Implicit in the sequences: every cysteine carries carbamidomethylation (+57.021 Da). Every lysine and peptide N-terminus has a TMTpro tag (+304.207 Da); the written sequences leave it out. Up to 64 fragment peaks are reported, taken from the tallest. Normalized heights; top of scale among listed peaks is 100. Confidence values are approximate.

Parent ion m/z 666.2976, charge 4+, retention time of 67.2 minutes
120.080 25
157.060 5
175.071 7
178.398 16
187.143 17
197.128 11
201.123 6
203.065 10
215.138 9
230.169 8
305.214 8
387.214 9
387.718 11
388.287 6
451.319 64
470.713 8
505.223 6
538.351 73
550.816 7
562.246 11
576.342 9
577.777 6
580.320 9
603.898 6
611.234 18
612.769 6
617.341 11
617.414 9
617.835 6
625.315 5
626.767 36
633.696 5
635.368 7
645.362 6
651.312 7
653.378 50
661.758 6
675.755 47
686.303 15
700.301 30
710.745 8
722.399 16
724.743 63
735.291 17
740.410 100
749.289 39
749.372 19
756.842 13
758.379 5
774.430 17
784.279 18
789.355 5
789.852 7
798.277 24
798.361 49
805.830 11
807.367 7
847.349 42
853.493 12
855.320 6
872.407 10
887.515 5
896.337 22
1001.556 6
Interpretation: RDS(ph)QS(ph)S(ph)NEFLTISDSK [confident, 98%]
Monoisotopic mass: 2661.1623 Da
Precursor mass error: -0.4 ppm
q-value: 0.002
Protein match: BMP-2-inducible protein kinase (BMP2K, Q9NSY1)
Residues: 1027-1042
Protein's organism: Homo sapiens
Precursor neutral mass: 2661.161 Da
Stretches of unproven order: R1-D2, S3-E8, L10-T11
Matched peaks:
  120.080 immonium F
  175.071 internal SD-CO
  187.143 internal LT-CO
  197.128 internal LT-H2O
  201.123 internal IS
  203.065 internal SD
  215.138 internal LT
  305.214 cleaved tag
  387.214 b4-H3PO4^2
  451.319 y1
  470.713 b5-H3PO4^2
  538.351 y2
  576.342 b2
  611.234 b7-H3PO4^2
  635.368 y3-H2O
  645.362 b3-H3PO4
  653.378 y3
  675.755 b8-H3PO4^2
  722.399 y4-H2O
  724.743 b8^2
  740.410 y4
  749.289 b9-H3PO4^2
  798.277 b9^2
  805.830 b10-H3PO4^2
  853.493 y5
  896.337 b11-H2O^2

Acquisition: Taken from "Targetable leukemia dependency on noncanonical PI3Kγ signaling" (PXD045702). The material is from Homo sapiens. Conditions of this sample: extract: phosphopeptide enrichment (Fe-NTA). Proteins were proteolysed with trypsin. Spectra were recorded on Orbitrap Fusion Lumos using HCD fragmentation.